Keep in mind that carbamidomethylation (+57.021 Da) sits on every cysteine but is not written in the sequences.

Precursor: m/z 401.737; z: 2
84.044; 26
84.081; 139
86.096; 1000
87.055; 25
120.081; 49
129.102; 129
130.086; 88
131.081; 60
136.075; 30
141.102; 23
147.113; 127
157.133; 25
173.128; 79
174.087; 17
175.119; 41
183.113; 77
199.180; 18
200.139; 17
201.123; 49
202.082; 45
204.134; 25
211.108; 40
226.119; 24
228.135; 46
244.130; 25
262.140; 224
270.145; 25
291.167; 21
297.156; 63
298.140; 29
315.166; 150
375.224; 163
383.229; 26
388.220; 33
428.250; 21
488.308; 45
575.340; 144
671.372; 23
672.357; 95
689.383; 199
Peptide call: INSLIDK
Certainty: 98%
PTMs: none | Molecular formula: C35H63N9O12 | Theoretical neutral mass: 801.4596 Da | Protein's organism: Pisum sativum | Neutral mass: 801.459 Da | Order taken from the database: none
Identified fragments: y1 = 147.113 | y2 = 262.140 | y3 = 375.224 | y4 = 488.308 | y5 = 575.340 | y6 = 689.383 | b2 = 228.135 | b3 = 315.166 | b4 = 428.250 | y1-H2O = 129.102 | y1-NH3 = 130.086 | y2-H2O = 244.130 | y6-H2O = 671.372 | y6-NH3 = 672.357 | b2-NH3 = 211.108 | b3-H2O = 297.156 | b3-NH3 = 298.140 | a2 = 200.139 | internal SL-CO = 173.128 | internal NS-CO = 174.087 | internal SL-H2O = 183.113 | internal SL = 201.123 | internal NS = 202.082 | immonium K-NH3 = 84.081 | immonium L/I = 86.096 | immonium N = 87.055

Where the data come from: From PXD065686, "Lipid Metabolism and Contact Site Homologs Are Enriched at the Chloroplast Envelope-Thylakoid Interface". The material is from Lathyrus oleraceus. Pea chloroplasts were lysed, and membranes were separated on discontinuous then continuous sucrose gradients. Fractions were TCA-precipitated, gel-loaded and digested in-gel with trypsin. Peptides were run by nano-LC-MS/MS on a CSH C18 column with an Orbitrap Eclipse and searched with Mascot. Experimental condition: material: chloroplast membrane fraction; extract: sucrose gradient membrane fraction, in-gel tryptic digest. The protease here was trypsin. Recorded on Orbitrap Eclipse.